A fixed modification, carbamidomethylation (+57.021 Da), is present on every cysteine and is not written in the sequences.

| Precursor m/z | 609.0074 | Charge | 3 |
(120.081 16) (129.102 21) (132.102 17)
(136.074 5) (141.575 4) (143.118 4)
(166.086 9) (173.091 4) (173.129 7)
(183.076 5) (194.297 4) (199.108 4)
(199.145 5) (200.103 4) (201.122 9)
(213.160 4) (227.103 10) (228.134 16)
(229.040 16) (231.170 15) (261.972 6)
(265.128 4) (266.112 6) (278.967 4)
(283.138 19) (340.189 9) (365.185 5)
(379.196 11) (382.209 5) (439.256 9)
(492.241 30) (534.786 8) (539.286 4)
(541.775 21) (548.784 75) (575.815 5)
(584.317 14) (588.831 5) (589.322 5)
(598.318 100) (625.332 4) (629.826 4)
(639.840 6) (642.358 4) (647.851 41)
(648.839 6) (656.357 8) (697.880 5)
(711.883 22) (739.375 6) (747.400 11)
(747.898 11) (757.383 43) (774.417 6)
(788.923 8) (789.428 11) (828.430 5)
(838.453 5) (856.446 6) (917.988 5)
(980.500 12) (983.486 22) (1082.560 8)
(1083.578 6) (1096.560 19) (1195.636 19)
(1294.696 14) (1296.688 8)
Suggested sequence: KRDIEDPEIVVQATVL
Estimated confidence: 99%
Modified residues: none
Calculated monoisotopic mass: 1823.9993 Da
Error: +0.6 ppm
Explained intensity: 67%
Bond coverage: 10 of 15
Protein match: Pyridoxal kinase (PDXK, O00764)
Precursor neutral mass: 1824.000 Da
Order not shown by the fragments: K1-E5, P7-E8
Ions assigned: y1 at 132.102 | internal AT at 173.091 | internal TV-28 at 173.129 | internal PE-28 at 199.108 | internal VV at 199.145 | internal QA at 200.103 | internal TV at 201.122 | y2-18 at 213.160 | internal PE at 227.103 | internal VQ at 228.134 | y2 at 231.170 | internal PEI at 340.189 | b6^2+ at 379.196 | internal PEIV at 439.256 | b8^2+ at 492.241 | b9^2+ at 548.784 | b10^2+ at 598.318 | b5-17 at 625.332 | b5 at 642.358 | b11^2+ at 647.851 | b12^2+ at 711.883 | b6-18 at 739.375 | b13^2+ at 747.400 | b13^2+ isotope at 747.898 | b6 at 757.383 | b14-18^2+ at 788.923 | b14-18^2+ isotope at 789.428 | b15-18^2+ at 838.453 | b8 at 983.486 | b9 at 1096.560 | b10 at 1195.636 | b11 at 1294.696

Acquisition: The sample derives from Homo sapiens. Conditions of this sample: material: frontal cortex; clinical group: Alzheimer's disease. Proteins were cut into peptides with Lys-N. Note that the data were acquired on Orbitrap Eclipse with HCD fragmentation.